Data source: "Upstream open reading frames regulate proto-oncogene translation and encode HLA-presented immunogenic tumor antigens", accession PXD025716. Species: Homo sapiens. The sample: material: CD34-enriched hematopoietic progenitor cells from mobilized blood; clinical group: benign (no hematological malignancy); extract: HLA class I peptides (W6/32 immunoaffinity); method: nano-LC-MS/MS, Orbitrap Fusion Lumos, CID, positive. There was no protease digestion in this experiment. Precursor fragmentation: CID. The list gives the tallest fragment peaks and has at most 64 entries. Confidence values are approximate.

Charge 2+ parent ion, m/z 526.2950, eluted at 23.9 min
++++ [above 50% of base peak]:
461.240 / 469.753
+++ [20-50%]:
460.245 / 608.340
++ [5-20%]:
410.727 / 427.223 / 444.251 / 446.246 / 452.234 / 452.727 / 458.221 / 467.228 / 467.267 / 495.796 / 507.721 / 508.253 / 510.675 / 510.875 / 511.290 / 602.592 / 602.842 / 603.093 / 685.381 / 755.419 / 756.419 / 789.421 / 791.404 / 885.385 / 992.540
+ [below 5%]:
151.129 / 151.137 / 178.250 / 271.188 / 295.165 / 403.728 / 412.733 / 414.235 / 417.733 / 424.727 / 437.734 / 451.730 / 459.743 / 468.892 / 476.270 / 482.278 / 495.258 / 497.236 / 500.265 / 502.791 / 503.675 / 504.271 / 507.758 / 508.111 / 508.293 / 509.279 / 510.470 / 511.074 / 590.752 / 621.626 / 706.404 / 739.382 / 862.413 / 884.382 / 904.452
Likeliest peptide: RRMPPPANL - confident, 99%
Monoisotopic mass: 1050.5757 Da; Error: -0.2 ppm; Intensity explained: 16%; Cleavages seen: 5 of 8; Residues whose order the peaks leave open: P6-A7, N8-L9
Annotation:
b7^2 403.728
y4 414.235
b3-NH3 427.223
b3 444.251
b8-NH3^2 452.234
y5 511.290
y6 608.340
y7 739.382
b7-NH3 789.421